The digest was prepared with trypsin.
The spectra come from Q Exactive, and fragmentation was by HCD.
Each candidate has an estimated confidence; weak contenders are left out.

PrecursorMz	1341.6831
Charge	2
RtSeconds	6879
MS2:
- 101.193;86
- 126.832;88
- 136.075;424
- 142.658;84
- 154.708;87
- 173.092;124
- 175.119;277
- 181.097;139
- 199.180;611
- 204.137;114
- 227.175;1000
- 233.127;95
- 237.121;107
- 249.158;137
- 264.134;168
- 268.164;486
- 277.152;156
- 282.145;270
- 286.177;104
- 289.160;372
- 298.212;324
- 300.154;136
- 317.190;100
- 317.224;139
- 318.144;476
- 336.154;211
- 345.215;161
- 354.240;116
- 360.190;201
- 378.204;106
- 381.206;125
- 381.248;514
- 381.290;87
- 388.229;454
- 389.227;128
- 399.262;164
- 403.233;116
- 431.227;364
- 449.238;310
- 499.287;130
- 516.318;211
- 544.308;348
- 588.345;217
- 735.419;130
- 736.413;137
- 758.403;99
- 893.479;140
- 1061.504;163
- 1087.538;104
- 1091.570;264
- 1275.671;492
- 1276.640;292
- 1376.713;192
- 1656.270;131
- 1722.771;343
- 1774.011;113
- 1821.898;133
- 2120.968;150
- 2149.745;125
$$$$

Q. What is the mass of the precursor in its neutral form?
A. By the relation M = (m/z − 1.00728) × 2, M is 2681.352 Da.

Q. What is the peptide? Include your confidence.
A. LIATYPTTVGSSDTPSPTGTFSIVNR, 99%

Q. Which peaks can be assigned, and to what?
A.
immonium Y 136.075
internal AT 173.092
y1 175.119
a2 199.180
b2 227.175
internal PSP-H2O 264.134
internal IAT-H2O 268.164
internal PSP 282.145
internal IAT 286.177
y2 289.160
b3 298.212
internal PTT 300.154
internal ATY-H2O 318.144
internal ATY 336.154
b4-H2O 381.248
y3 388.229
b4 399.262
internal IATY 449.238
b5-H2O 544.308
y5 588.345
y6 735.419
y8 893.479
y10 1091.570
y12 1275.671
y25-NH3^2 1276.640
y13 1376.713
y18 1821.898

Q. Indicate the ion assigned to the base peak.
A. m/z 227.175, ion b2, the first 2 residues (LI), charge 1+.

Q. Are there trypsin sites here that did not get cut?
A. Missed sites: 0.

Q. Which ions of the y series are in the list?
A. y1, y2, y3, y5, y6, y8, y10, y12, y13 and y18.

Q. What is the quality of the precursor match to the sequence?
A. Using the theoretical m/z of 1341.6847, one obtains an error of -1.2 ppm.